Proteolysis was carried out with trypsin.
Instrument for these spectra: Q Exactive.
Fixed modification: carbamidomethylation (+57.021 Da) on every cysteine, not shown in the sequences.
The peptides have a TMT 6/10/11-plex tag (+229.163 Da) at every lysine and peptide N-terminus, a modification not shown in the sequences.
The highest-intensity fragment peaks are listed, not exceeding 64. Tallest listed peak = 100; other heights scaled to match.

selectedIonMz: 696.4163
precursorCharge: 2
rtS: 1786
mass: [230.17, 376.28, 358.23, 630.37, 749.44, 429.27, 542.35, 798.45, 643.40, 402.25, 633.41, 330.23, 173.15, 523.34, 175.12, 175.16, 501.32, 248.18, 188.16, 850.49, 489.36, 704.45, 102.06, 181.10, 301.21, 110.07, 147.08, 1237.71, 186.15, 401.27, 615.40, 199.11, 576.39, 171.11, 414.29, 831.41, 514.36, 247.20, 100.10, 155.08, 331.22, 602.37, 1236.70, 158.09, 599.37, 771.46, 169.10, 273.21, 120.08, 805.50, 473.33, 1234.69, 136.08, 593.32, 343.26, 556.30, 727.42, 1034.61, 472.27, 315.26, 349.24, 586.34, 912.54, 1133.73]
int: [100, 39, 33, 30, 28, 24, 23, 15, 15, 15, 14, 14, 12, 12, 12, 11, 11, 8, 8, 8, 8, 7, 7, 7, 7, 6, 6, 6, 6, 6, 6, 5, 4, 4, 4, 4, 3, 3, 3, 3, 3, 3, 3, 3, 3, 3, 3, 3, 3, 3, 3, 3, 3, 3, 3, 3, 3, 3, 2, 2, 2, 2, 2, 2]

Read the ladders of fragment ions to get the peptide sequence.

The precursor ion (m/z 696.4163, charge 2+) has a neutral mass of 1390.818 Da.

Start at 19.018 (water plus a proton) and follow the y series from the C-terminus:
y1 376.28: +357.26 = K(+229.16)
y2 523.34: +147.06 = F
y4 749.44: +226.10 = tentatively E + P, order unknown
y5 850.49: +101.05 = T
y7 1034.61: +184.12 = tentatively A + L/I, order unknown
From the end of the y ladder to the whole peptide (MH+): 357.22 = Q with the terminal +229.16

b ions: N-terminus first, starting mass one proton (1.007):
b1 358.23: +357.22 = Q with the terminal +229.16
b2 429.27: +71.04 = A
b3 542.35: +113.08 = L/I
b4 643.40: +101.05 = T

Combined: QALT[226.10 Da]FK. These steps give only the mass of each gap. L is written for L/I.

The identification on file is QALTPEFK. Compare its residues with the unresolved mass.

PE accounts for the 226.10 gap (calc. 226.095).
The peptide's calculated mass is 1390.823 Da.

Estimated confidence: firm, 99%
Fragment assignments:
intact tag	230.17
y1	376.28
b1	358.23
y4	749.44
b2	429.27
b3	542.35
b4	643.40
a1	330.23
y2	523.34
y5	850.49
imm(E)	102.06
a2	401.27
a4	615.40
a3	514.36
imm(F)	120.08
y7	1034.61
Likely interfering peptide: TAVEPALEGSPTAGSLK (3+, m/z 696.06): b2 402.25, y2 489.36, b3 501.32, y3 576.39, b4 630.37, y4 633.41, y5 704.45, b5 727.42, b6 798.45, y6 805.50